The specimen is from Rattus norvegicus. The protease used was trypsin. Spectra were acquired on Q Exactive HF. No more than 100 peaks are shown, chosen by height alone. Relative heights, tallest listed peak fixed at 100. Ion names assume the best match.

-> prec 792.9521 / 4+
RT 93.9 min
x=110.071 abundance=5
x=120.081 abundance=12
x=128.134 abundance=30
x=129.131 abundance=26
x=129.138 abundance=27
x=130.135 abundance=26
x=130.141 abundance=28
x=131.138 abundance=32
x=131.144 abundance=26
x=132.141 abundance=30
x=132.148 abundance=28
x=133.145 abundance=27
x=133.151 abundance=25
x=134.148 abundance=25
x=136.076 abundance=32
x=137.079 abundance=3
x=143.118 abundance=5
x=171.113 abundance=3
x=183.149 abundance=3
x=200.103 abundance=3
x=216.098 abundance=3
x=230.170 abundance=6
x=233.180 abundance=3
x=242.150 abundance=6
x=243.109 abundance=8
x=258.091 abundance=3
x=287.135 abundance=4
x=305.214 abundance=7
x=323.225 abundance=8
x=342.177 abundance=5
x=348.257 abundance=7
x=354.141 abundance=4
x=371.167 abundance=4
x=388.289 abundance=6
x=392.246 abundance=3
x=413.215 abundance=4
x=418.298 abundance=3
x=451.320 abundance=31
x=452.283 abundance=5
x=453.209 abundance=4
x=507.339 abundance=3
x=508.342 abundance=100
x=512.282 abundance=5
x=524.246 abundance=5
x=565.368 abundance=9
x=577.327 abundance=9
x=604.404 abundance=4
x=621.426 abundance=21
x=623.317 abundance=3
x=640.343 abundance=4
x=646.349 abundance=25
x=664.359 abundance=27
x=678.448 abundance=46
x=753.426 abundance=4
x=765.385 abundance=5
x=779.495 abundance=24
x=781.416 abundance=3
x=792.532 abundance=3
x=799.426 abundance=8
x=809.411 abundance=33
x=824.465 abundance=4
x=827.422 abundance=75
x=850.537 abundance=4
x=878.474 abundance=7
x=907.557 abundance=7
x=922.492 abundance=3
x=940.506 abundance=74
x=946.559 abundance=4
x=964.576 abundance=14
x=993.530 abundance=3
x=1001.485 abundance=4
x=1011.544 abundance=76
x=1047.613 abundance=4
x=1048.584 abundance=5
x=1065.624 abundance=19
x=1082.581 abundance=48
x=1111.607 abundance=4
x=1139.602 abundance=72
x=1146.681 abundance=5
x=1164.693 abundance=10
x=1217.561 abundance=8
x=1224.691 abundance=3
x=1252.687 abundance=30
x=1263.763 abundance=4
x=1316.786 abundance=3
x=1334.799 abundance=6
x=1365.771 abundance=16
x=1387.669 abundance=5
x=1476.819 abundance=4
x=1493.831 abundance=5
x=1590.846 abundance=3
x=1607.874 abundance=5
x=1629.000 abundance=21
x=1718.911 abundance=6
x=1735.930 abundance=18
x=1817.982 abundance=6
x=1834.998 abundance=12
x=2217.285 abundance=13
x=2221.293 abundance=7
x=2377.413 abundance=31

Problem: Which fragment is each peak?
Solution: 451.320: y1 +K[+304.2071]; 508.342: y2 +G; 621.426: y3 +I; 678.448: y4 +G; 779.495: y5 +T; 850.537: y6 +A; 907.557: y7 +G; 964.576: y8 +G; 1065.624: y9 +T; 1164.693: y10 +V; 1263.763: y11 +V; 1334.799: y12 +A; 392.246: b1 +[+304.2071]-S; 577.327: b3 +GQ; 664.359: b4 +S; 827.422: b5 +Y; 940.506: b6 +L; 1011.544: b7 +A; 1082.581: b8 +A; 1139.602: b9 +G; 1252.687: b10 +L; 1365.771: b11 +L; 1493.831: b12 +Q; 1607.874: b13 +N; 1735.930: b14 +Q; 1834.998: b15 +V; 604.404: y3-NH3; 946.559: y8-H2O; 1047.613: y9-H2O; 1146.681: y10-H2O; 1316.786: y12-H2O; 646.349: b4-H2O; 809.411: b5-H2O; 922.492: b6-H2O; 993.530: b7-H2O; 1590.846: b13-NH3; 1718.911: b14-NH3; 1817.982: b15-NH3; 799.426: a5; 1111.607: a9; 1224.691: a10; 143.118: int(GL-CO); 171.113: int(GL); 200.103: int(AAG); 216.098: int(QS); 242.150: int(LQ); 243.109: int(QN); 287.135: int(TGGA); 342.177: int(NQV); 371.167: int(QNQ); 413.215: int(NQVA); 136.076: immonium Y; 305.214: intact tag; 128.134: reporter; 129.131: reporter; 129.138: reporter; 130.135: reporter; 130.141: reporter; 131.138: reporter; 131.144: reporter; 132.141: reporter; 132.148: reporter; 133.145: reporter; 133.151: reporter; 134.148: reporter; 137.079: immonium Y iso1

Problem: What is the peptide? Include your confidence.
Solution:
#1 [+304.2071]-SGQSYLAAGLLQNQVAVVTGGATGIGK[+304.2071], 99%

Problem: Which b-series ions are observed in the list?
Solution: b1, b3, b4, b5, b6, b7, b8, b9, b10, b11, b12, b13, b14 and b15.

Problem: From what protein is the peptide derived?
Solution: Peroxisomal trans-2-enoyl-CoA reductase (Pecr, Q9WVK3), residues 6 to 32.

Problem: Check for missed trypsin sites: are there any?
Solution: Zero missed sites.

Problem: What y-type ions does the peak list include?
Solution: y1, y2, y3, y4, y5, y6, y7, y8, y9, y10, y11 and y12.